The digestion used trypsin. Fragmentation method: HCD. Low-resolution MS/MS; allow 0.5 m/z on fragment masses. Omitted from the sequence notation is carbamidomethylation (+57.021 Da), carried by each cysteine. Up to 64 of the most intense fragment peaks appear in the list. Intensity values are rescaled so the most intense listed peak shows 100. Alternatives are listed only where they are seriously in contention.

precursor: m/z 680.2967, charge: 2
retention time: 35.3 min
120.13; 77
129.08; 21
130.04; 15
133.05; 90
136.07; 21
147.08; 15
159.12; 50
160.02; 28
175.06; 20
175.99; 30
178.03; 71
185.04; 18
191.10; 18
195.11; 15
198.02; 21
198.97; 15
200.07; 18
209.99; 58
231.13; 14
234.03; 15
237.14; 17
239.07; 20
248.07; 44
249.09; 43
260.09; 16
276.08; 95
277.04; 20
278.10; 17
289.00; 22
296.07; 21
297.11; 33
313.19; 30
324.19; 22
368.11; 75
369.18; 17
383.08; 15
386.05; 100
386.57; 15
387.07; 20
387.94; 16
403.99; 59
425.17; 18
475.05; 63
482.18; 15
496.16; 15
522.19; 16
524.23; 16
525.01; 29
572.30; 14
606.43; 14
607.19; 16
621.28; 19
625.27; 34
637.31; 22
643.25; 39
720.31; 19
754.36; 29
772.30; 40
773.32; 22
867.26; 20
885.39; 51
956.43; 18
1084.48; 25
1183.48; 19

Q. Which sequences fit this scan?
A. DCQALEASVHTE (confidence 99%)

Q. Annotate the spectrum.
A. 231.13 y2-H2O, 248.07 a2, 249.09 y2, 276.08 b2, 368.11 y3-H2O, 369.18 y3-H2O isotope, 386.05 y3 or b3-H2O, 386.57 y7²⁺, 403.99 b3, 475.05 b4, 572.30 y5, 643.25 y6, 772.30 y7, 773.32 y7 isotope, 885.39 y8, 956.43 y9, 1084.48 y10

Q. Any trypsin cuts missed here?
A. No, none.